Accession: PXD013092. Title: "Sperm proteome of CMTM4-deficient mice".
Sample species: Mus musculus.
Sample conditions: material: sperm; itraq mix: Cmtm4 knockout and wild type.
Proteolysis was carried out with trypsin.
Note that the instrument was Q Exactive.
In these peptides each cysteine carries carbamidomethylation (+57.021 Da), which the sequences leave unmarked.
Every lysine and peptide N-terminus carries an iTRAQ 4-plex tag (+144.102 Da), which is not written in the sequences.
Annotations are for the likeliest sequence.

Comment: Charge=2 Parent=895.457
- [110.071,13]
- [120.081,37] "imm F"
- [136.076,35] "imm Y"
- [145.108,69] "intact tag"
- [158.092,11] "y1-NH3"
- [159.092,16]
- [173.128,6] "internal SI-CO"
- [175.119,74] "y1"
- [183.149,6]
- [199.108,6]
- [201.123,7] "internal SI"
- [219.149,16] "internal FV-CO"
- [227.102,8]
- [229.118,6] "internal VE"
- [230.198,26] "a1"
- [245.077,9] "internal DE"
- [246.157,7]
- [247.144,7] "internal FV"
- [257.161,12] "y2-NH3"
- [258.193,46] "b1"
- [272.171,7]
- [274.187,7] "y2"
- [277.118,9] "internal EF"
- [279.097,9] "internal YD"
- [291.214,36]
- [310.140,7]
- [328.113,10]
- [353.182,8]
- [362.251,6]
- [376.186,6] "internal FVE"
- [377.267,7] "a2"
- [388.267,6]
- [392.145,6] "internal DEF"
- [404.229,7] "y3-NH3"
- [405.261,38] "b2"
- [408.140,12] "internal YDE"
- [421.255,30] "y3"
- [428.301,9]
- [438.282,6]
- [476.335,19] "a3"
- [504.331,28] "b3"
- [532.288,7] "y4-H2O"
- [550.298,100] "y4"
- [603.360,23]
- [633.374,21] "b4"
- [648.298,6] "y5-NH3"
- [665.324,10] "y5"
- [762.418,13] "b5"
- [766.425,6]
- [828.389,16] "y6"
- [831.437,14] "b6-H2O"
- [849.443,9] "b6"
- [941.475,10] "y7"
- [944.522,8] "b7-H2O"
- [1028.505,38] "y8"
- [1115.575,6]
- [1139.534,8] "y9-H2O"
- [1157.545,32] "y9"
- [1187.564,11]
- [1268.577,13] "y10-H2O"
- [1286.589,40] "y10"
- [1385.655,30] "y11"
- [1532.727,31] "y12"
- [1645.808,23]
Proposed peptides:
1. LFVEESIYDEFVR | 0.99
Chemical formula: C81[13C]3H124N17[15N]O25; Calculated mass: 1788.9056 Da; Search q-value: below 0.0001; Protein match: Aldehyde dehydrogenase, cytosolic 1 (Aldh1a7, O35945); Protein positions: 309-321; Order not shown by the fragments: none